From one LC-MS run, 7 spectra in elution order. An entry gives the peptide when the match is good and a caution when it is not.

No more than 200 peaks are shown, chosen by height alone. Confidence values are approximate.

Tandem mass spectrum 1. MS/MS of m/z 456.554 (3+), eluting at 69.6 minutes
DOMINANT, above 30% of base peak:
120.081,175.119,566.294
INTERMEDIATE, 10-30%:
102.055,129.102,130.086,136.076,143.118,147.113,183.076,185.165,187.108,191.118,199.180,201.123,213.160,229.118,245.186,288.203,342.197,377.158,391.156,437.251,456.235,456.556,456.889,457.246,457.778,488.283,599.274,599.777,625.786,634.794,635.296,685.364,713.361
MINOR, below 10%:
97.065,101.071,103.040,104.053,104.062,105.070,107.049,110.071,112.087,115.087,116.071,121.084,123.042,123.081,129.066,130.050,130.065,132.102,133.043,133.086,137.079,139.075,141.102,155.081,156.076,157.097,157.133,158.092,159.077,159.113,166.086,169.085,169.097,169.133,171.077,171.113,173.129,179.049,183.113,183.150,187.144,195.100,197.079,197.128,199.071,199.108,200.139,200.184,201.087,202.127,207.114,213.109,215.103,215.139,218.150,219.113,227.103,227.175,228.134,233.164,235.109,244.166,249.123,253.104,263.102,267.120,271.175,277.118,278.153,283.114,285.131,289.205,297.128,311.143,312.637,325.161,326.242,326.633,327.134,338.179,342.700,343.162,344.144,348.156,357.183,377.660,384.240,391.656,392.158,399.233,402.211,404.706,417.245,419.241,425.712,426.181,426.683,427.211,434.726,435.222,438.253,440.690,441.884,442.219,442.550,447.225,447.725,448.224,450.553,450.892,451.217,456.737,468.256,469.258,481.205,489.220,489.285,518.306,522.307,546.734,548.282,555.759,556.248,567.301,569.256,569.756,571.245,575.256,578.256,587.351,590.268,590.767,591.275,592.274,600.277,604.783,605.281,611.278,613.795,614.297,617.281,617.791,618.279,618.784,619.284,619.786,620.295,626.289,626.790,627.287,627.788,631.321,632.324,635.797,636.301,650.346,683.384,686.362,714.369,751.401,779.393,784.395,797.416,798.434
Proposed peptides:
  VASLENEVAELR with a calcium ion in place of two protons (+37.947 Da) (unlocalised) | 90%
Neutral mass: 1366.640 Da
Peak identities: 102.055 = Imm-E | 112.087 = Imm-R-NH3 | 143.118 = a2 | 158.092 = y1-NH3 | 171.113 = b2 | 175.119 = y1 | 271.175 = y2-NH3 | 288.203 = y2 | 289.205 = y2 iso1 | 399.233 = y3-H2O | 417.245 = y3 | 450.553 = parent-H2O+++ | 456.556 = parent+++ | 456.889 = parent+++ iso1 | 488.283 = y4 | 489.285 = y4 iso1 | 555.759 = y9++ | 587.351 = y5 | 590.268 = y10-H2O++ | 590.767 = y10-H2O++ iso1 | 591.275 = y10-H2O++ iso2 | 599.274 = y10++ | 599.777 = y10++ iso1 | 600.277 = y10++ iso2 | 625.786 = y11-H2O++ | 626.289 = y11-H2O++ iso1 | 626.790 = y11-H2O++ iso2 | 627.287 = y11-H2O++ iso3 | 634.794 = y11++ | 635.296 = y11++ iso1 | 635.797 = y11++ iso2 | 636.301 = y11++ iso3

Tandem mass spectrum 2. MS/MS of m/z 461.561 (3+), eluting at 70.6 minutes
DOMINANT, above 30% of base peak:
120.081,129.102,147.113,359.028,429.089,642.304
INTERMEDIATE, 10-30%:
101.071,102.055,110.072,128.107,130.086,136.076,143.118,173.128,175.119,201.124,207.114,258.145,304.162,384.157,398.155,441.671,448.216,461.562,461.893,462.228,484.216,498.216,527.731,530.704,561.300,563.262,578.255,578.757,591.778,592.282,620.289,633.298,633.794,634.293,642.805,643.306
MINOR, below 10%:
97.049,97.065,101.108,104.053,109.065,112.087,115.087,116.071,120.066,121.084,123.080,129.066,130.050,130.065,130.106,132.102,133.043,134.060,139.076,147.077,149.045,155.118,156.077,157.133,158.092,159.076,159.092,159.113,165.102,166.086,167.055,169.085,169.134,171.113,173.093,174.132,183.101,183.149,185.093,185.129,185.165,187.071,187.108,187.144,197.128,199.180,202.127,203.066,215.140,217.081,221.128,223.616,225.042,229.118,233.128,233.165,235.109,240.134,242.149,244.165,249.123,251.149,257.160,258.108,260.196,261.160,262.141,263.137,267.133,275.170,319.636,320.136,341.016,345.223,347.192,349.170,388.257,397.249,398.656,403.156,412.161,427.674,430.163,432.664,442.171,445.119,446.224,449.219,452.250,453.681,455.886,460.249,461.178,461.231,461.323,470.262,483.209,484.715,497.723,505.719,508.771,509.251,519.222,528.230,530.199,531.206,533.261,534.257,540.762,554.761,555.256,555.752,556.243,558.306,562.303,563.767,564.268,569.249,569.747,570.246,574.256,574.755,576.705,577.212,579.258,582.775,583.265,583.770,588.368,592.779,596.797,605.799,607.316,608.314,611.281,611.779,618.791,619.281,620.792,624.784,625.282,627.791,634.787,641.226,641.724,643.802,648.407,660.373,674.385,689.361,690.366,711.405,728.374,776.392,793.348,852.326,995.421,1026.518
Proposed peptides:
  VTGPC[Carbamidomethyl]IESILQK plus a calcium ion in place of two protons (+37.947 Da), site not determined | 90%
Neutral mass: 1381.661 Da
Peak identities: 101.071 = Imm-Q | 101.108 = Imm-K | 129.102 = y1-H2O | 130.086 = y1-NH3 | 133.043 = Imm-C(cam) | 147.113 = y1 | 173.128 = a2 | 174.132 = a2 iso1 | 201.124 = b2 | 202.127 = b2 iso1 | 240.134 = b3-H2O | 257.160 = y2-H2O | 258.145 = b3 | 275.170 = y2 | 388.257 = y3 | 455.886 = parent-NH3+++ | 461.562 = parent+++ | 461.893 = parent+++ iso1 | 462.228 = parent+++ iso2 | 554.761 = y9-NH3++ | 582.775 = y10-H2O++ | 583.265 = y10-NH3++ | 583.770 = y10-NH3++ iso1 | 588.368 = y5 | 591.778 = y10++ | 592.282 = y10++ iso1 | 592.779 = y10++ iso2 | 633.298 = y11-H2O++ | 633.794 = y11-NH3++ | 634.293 = y11-NH3++ iso1 | 642.304 = y11++ | 642.805 = y11++ iso1 | 643.306 = y11++ iso2 | 643.802 = y11++ iso3 | 995.421 = b9

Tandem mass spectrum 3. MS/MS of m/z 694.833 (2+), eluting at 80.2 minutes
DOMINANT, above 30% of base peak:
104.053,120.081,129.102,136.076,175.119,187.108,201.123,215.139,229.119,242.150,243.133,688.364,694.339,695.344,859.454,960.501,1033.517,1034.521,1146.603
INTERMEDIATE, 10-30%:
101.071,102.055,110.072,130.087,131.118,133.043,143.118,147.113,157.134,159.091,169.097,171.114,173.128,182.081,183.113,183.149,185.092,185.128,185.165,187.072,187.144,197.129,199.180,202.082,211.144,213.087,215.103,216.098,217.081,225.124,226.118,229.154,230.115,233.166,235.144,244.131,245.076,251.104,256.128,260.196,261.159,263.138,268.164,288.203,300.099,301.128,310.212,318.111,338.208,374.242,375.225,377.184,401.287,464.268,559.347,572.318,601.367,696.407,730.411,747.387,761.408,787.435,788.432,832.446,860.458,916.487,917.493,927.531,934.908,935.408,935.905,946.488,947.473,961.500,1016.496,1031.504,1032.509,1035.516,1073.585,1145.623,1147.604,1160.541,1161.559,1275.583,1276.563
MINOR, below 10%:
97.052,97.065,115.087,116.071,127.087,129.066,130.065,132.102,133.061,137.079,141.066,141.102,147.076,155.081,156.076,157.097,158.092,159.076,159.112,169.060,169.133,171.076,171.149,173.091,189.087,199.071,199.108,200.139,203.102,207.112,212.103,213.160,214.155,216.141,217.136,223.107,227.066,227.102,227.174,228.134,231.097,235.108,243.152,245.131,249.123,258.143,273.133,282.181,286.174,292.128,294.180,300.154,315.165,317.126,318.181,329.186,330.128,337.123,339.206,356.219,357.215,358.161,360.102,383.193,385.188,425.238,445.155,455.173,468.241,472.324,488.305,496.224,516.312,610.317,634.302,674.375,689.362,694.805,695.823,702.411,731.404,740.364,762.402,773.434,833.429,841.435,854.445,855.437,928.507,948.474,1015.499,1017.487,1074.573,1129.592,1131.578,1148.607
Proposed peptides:
  LDEDEVD[Carbamidomethyl]DLLR | 15%
  LDEDEVDD[Carbamidomethyl]LLR | 15%
  LDED[Carbamidomethyl]EVDDLLR | 5%
Neutral mass: 1387.651 Da
Peak identities (first sequence): 102.055 = Imm-E | 158.092 = y1-NH3 | 175.119 = y1 | 201.123 = a2 | 229.119 = b2 | 288.203 = y2 | 358.161 = b3 | 401.287 = y3 | 455.173 = b4-H2O | 516.312 = y4 | 688.364 = y5 | 689.362 = y5 iso1 | 787.435 = y6 | 788.432 = y6 iso1 | 916.487 = y7 | 917.493 = y7 iso1 | 1031.504 = y8 | 1032.509 = y8 iso1 | 1160.541 = y9 | 1275.583 = y10

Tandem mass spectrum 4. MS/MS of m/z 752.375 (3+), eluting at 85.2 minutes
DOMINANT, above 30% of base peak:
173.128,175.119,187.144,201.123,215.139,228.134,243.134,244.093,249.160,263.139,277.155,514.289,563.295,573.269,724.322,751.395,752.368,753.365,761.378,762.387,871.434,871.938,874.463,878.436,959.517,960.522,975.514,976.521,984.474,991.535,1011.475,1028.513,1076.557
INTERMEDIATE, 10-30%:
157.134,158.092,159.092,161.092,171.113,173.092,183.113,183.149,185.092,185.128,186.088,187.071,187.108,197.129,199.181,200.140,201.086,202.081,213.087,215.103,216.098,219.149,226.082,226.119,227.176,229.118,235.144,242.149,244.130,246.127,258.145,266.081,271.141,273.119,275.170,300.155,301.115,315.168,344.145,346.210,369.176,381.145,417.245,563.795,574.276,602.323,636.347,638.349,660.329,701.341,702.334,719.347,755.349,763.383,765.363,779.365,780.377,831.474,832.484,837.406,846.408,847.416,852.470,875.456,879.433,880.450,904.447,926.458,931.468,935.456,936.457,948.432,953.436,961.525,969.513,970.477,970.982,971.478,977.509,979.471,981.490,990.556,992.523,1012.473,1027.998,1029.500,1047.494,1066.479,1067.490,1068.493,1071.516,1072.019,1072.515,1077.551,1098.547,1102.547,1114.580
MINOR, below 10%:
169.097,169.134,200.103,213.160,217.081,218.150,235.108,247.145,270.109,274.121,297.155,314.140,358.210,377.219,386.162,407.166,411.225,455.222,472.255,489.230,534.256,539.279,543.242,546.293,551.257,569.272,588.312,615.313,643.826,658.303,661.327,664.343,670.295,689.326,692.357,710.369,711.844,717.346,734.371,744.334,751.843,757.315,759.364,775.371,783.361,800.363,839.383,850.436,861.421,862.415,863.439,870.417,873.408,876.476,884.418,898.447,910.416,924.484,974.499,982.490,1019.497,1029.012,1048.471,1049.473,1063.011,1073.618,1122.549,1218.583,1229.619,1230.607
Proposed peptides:
  ISNAQSTIDNLTTLTNEAAQK with a sodium ion in place of a proton (+21.982 Da); the site is not settled | 90%
Neutral mass: 2254.103 Da
Peak identities: 173.128 = a2 | 183.113 = b2-H2O | 201.123 = b2 | 258.145 = y2-NH3 | 271.141 = int. AAQ | 273.119 = int. SNA | 275.170 = y2 | 297.155 = b3-H2O | 315.168 = b3 | 346.210 = y3 | 369.176 = b4-NH3 | 417.245 = y4 | 546.293 = y5 | 643.826 = y12-NH3++ | 660.329 = y6 | 661.327 = y6 iso1 | 702.334 = b7 | 711.844 = y13-H2O++ | 761.378 = y7 | 762.387 = y7 iso1 | 763.383 = y7 iso2 | 871.434 = y16++ | 871.938 = y16++ iso1 | 874.463 = y8 | 926.458 = y17-H2O++ | 935.456 = y17++ | 970.982 = y18++ | 971.478 = y18++ iso1 | 975.514 = y9 | 976.521 = y9 iso1 | 1019.497 = y19-NH3++ | 1027.998 = y19++ | 1048.471 = b10-H2O | 1049.473 = b10-H2O iso1 | 1063.011 = y20-NH3++ | 1066.479 = b10 | 1067.490 = b10 iso1 | 1068.493 = b10 iso2 | 1071.516 = y20++ | 1072.019 = y20++ iso1 | 1072.515 = y20++ iso2 | 1076.557 = y10

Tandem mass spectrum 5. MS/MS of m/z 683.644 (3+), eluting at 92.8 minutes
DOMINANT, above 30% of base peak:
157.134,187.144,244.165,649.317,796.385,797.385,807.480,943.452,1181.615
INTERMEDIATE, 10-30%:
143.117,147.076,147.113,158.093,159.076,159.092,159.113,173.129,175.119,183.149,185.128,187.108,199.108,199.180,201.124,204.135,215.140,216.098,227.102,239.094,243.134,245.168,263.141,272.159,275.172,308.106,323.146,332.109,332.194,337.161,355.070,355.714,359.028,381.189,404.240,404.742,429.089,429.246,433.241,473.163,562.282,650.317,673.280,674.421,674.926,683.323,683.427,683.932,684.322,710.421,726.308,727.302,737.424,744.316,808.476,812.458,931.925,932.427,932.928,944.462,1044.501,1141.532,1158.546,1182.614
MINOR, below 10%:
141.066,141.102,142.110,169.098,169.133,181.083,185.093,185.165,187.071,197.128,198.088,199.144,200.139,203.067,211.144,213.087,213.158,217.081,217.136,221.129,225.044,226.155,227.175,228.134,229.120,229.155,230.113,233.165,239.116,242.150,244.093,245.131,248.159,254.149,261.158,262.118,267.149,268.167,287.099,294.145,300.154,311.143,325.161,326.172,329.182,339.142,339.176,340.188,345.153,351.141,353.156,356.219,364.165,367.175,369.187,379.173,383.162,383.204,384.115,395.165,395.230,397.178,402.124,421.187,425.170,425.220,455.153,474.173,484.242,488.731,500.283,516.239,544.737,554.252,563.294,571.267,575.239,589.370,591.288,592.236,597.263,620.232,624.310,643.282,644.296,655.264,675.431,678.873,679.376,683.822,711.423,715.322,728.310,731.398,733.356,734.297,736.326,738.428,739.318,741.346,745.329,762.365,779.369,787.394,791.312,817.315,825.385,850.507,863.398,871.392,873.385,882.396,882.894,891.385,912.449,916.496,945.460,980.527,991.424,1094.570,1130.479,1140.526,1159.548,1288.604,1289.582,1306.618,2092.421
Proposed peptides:
  TIGGGD[Carbamidomethyl]DAFNTFFSETGAGK | 30%
  TIGGGDD[Carbamidomethyl]AFNTFFSETGAGK | 30%
  [Carbamidomethyl]-TIGGGDDAFNTFFSETGAGK | 15%
Neutral mass: 2047.910 Da
Peak identities (first sequence): 147.113 = y1 | 187.108 = y2-NH3 | 187.144 = a2 | 197.128 = b2-H2O | 204.135 = y2 | 215.140 = b2 | 228.134 = int. IGG | 230.113 = int. TGA | 244.165 = a3 | 245.168 = a3 iso1 | 254.149 = b3-H2O | 272.159 = b3 | 275.172 = y3 | 287.099 = int. GGD[Carbamidomethyl] | 325.161 = y7++ | 329.182 = b4 | 332.194 = y4 | 402.124 = int. GGD[Carbamidomethyl]D | 433.241 = y5 | 562.282 = y6 | 571.267 = y11-NH3++ | 649.317 = y7 | 650.317 = y7 iso1 | 655.264 = b7-H2O | 673.280 = b7 | 726.308 = b8-H2O | 744.316 = b8 | 796.385 = y8 | 797.385 = y8 iso1 | 891.385 = b9 | 943.452 = y9 | 944.462 = y9 iso1 | 945.460 = y9 iso2 | 1044.501 = y10 | 1140.526 = y11-H2O | 1158.546 = y11 | 1159.548 = y11 iso1

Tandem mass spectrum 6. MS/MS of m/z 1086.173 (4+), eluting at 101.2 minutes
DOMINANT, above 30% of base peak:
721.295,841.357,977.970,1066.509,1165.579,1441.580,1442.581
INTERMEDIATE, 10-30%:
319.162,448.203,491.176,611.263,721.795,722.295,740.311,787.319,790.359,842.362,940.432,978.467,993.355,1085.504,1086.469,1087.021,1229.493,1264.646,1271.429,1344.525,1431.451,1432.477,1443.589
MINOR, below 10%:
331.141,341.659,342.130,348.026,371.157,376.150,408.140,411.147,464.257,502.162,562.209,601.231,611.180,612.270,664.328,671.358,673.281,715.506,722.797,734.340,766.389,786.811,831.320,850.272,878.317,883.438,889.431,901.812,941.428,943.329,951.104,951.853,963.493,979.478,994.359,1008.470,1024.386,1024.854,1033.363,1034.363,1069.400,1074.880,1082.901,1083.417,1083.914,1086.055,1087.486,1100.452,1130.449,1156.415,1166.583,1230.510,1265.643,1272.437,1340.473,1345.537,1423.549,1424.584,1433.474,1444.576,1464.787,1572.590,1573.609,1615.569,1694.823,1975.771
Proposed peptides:
  GFHGDFC[Carbamidomethyl]GDYDC[Carbamidomethyl]PSGETYVLSWGC[Carbamidomethyl]MPDEC[Carbamidomethyl]VTEYEDGK as its M+2 isotope | 99%
Modifications: carbamidomethylation on C7, carbamidomethylation on C12, carbamidomethylation on C24 and carbamidomethylation on C29 | Share of listed intensity explained: 58% | Bond coverage: 23 of 36 | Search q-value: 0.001 | Neutral mass: 4340.663 Da (M+2 peak)
Peak identities: 319.162 = y3 | 331.141 = b6++ | 342.130 = int. PDE | 371.157 = int. PSGE | 408.140 = int. YED | 411.147 = b7++ | 448.203 = y4 | 502.162 = int. PDEC[Carbamidomethyl] | 601.231 = int. PDEC[Carbamidomethyl]V | 611.263 = y5 | 612.270 = y5 iso1 | 721.295 = y12++ | 721.795 = y12++ iso1 | 722.295 = y12++ iso2 | 722.797 = y12++ iso3 | 740.311 = y6 | 786.811 = y13++ | 787.319 = y13++ iso1 | 841.357 = y7 | 842.362 = y7 iso1 | 878.317 = b8 | 940.432 = y8 | 941.428 = y8 iso1 | 951.853 = b17++ | 993.355 = b9 | 994.359 = b9 iso1 | 1033.363 = b18++ | 1082.901 = b19++ | 1083.417 = y9-NH3 | 1100.452 = y9 | 1130.449 = b20-H2O++ | 1156.415 = b10 | 1229.493 = y10 | 1271.429 = b11 | 1272.437 = b11 iso1 | 1344.525 = y11 | 1345.537 = y11 iso1 | 1423.549 = y12-H2O | 1431.451 = b12 | 1441.580 = y12 | 1442.581 = y12 iso1 | 1443.589 = y12 iso2 | 1572.590 = y13 | 1615.569 = b14 | 1975.771 = y16

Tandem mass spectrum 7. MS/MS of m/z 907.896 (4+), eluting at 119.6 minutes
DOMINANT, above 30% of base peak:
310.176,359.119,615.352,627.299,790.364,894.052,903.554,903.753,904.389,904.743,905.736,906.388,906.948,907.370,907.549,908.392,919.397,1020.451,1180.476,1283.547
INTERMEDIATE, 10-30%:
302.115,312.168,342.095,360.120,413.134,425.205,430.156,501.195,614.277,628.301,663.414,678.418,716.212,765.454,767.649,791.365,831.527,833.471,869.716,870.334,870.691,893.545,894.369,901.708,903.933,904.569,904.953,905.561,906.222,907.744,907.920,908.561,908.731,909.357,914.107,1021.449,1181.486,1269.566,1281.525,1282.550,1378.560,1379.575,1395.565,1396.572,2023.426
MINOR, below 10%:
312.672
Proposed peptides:
  NDEAALIDLVIHC[Carbamidomethyl]SSEDWYNTC[Carbamidomethyl]TEYTTDYK as its M+2 isotope | 90%
Modifications: carbamidomethylation on C13 and carbamidomethylation on C22 | Share of listed intensity explained: 39% | Bond coverage: 13 of 29 | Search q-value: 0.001 | Neutral mass: 3627.555 Da (M+2 peak)
Peak identities: 302.115 = int. DW | 310.176 = y2 | 342.095 = b3-NH3 | 359.119 = b3 | 360.120 = b3 iso1 | 413.134 = b4-NH3 | 425.205 = y3 | 430.156 = b4 | 501.195 = b5 | 614.277 = b6 | 627.299 = y5 | 628.301 = y5 iso1 | 790.364 = y6 | 791.365 = y6 iso1 | 919.397 = y7 | 1020.451 = y8 | 1021.449 = y8 iso1 | 1180.476 = y9 | 1181.486 = y9 iso1 | 1281.525 = y10 | 1378.560 = y11-NH3 | 1379.575 = y11-NH3 iso1 | 1395.565 = y11 | 1396.572 = y11 iso1

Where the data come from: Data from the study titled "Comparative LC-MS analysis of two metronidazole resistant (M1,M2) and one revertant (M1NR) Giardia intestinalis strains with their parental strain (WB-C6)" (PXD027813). The sample analysed here came from Giardia lamblia ATCC 50803. Recorded for this sample: material: trophozoite cells; medium: TYI-S-33; strain: WB-C6; genotype: parental, metronidazole sensitive. The protein sample was treated with trypsin for digestion. The mass spectrometer used was Q Exactive Plus, with HCD as the fragmentation method.